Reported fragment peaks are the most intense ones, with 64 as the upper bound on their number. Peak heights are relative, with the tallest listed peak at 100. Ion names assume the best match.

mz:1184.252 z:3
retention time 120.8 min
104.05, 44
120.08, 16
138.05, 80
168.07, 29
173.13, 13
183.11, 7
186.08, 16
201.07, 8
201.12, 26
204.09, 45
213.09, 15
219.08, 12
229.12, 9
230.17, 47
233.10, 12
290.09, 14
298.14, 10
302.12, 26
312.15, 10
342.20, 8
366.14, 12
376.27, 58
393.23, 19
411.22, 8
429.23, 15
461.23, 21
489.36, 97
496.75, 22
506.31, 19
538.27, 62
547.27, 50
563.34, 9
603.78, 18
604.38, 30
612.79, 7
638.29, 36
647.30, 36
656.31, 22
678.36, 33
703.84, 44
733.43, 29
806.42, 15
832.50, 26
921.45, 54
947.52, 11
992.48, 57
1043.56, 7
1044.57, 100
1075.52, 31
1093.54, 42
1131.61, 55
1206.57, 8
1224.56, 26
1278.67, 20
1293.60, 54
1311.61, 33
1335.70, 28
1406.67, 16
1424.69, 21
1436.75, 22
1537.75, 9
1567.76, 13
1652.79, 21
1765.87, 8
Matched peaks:
376.27 → y1+
489.36 → y2+
604.38 → y3+
733.43 → y4+
832.50 → y5+
947.52 → y6+
1044.57 → y7+
1131.61 → y8+
1278.67 → y9+
1335.70 → y10+
1436.75 → y11+
393.23 → b1+
506.31 → b2+
563.34 → b3+
678.36 → b4+
806.42 → b5+
921.45 → b6+
992.48 → b7+
1093.54 → b8+
1224.56 → b9+
1311.61 → b10+
1424.69 → b11+
1537.75 → b12+
1652.79 → b13+
1765.87 → b14+
1075.52 → b8-H2O+
1206.57 → b9-H2O+
1293.60 → b10-H2O+
1406.67 → b11-H2O+
173.13 → int. SI-CO
183.11 → int. SI-H2O
201.07 → int. MS-H2O
201.12 → int. SI
213.09 → int. PD
219.08 → int. MS
229.12 → int. LD
233.10 → int. TM
312.15 → int. PDV
342.20 → int. ILD
429.23 → int. SILD
104.05 → M immonium
120.08 → F immonium
230.17 → intact tag
Best match: [+229.1629]-YLGDQDATMSILDISMMTGFSPDVEDLK[+229.1629]
Posterior probability: 99%
Runners-up: none in contention
Formula: C149[13C]8H250N32[15N]2O52S3
Theoretical neutral mass: 3549.7335 Da
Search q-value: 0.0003
Taxon: Bos taurus
Precursor neutral mass: 3549.734 Da

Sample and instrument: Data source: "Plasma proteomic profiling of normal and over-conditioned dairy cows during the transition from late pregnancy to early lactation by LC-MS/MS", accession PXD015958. The sample is from Bos taurus. Sample conditions: strain: Holstein; material: blood plasma. Protein cleavage by trypsin. The mass spectrometer used for acquisition was Q Exactive Plus.